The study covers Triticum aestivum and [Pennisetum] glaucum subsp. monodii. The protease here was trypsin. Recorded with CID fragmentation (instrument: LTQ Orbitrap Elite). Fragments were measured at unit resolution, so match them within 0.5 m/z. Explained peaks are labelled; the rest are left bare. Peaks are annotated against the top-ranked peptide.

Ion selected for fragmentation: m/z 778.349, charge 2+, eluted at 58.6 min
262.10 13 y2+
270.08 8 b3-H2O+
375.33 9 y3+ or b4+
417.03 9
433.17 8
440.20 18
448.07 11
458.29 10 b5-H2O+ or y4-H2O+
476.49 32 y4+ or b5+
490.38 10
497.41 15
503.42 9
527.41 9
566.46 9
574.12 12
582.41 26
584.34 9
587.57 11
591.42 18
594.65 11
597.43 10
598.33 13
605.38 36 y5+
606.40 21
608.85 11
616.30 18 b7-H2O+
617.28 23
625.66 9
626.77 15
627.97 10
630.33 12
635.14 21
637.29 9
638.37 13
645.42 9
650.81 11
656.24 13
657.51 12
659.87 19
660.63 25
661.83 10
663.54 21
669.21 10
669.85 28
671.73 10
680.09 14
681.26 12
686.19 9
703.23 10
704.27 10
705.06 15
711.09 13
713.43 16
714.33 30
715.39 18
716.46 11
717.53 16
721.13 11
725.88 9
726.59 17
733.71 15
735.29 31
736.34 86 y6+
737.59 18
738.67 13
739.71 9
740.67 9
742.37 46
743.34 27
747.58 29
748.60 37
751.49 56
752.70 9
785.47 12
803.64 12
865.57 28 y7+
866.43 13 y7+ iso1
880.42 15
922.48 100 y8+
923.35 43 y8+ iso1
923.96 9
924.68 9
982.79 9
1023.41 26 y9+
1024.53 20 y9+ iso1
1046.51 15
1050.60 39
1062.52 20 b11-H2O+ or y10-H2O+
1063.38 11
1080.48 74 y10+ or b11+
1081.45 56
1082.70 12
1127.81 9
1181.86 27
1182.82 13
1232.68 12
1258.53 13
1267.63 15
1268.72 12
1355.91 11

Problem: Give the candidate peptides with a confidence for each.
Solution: EASSTGTGEMETISR
Assignment confidence: almost certain, 99%

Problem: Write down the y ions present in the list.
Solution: y2, y5, y6, y7, y8 and y9.